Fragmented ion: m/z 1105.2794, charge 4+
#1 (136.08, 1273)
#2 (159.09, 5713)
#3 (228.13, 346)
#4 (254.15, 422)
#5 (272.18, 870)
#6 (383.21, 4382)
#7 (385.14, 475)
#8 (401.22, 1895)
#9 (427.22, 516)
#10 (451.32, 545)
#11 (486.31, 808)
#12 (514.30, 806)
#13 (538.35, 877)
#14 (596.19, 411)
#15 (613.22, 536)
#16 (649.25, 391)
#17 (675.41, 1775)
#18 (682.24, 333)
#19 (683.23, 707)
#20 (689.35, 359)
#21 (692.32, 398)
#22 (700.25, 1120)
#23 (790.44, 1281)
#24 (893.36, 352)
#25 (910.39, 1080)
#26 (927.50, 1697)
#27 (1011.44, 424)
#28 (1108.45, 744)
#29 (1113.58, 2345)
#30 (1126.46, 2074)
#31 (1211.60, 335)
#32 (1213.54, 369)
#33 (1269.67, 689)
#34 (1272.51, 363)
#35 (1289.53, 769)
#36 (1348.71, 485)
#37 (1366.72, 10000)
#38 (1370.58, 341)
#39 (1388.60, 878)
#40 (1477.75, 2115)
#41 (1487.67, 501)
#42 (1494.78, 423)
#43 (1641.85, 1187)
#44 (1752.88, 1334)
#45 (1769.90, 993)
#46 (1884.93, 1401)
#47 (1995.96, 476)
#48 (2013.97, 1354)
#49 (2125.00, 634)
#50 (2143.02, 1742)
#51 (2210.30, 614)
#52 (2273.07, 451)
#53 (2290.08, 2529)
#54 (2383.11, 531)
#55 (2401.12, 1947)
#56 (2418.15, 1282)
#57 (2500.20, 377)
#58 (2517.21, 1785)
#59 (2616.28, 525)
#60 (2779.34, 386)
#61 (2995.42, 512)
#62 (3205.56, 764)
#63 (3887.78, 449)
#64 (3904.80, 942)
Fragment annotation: y1 +K(+304.21) = 451.32 | y2 +S = 538.35 | y3 +H = 675.41 | y4 +D = 790.44 | y5 +H = 927.50 | y6 +W = 1113.58 | y8 +GV = 1269.67 | y9 +P = 1366.72 | y10 +Q = 1494.78 | y11 +F = 1641.85 | y12 +Q = 1769.90 | y13 +D = 1884.93 | y14 +E = 2013.97 | y15 +E = 2143.02 | y16 +F = 2290.08 | y17 +Q = 2418.15 | y18 +V = 2517.21 | y19 +V = 2616.28 | y20 +Y = 2779.34 | y22 +TD = 2995.42 | y24 +PI = 3205.56 | y31 = 3904.80 | b3 +LTW = 401.22 | b4 +I = 514.30 | b11 = 1213.54 | y9-H2O = 1348.71 | y10-NH3 = 1477.75 | y12-NH3 = 1752.88 | y14-H2O = 1995.96 | y15-H2O = 2125.00 | y16-NH3 = 2273.07 | y17-NH3 = 2401.12 | y18-NH3 = 2500.20 | y31-NH3 = 3887.78 | b3-H2O = 383.21 | a4 = 486.31 | internal VQ = 228.13 | internal PGV = 254.15 | internal PGDD = 385.14 | internal PITD = 427.22 | internal PGDDNN = 613.22 | internal PITDYV = 689.35 | internal PGVWHD = 692.32 | immonium Y = 136.08 | immonium W = 159.09
Possible peptides:
1) LTWIPGDDNNSPITDYVVQFEEDQFQPGVWHDHSK(+304.21): 99%
Mods: a TMTpro tag on K35
Precursor mass error: -0.1 ppm
Backbone bonds with an ion: 23 of 34
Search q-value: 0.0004
Protein: Neurofascin (Nfasc, P97685)
Protein positions: 646-680

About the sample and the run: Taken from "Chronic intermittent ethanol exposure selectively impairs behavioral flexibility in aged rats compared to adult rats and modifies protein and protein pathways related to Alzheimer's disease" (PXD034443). The sample material stems from Rattus norvegicus. Recorded for this sample: material: hippocampus; time: young adult (8 weeks old at start); tmt mix: ethanol gavage and water gavage rats; fraction: 17. The sample was digested using trypsin. Mass spectrometer used: Q Exactive HF.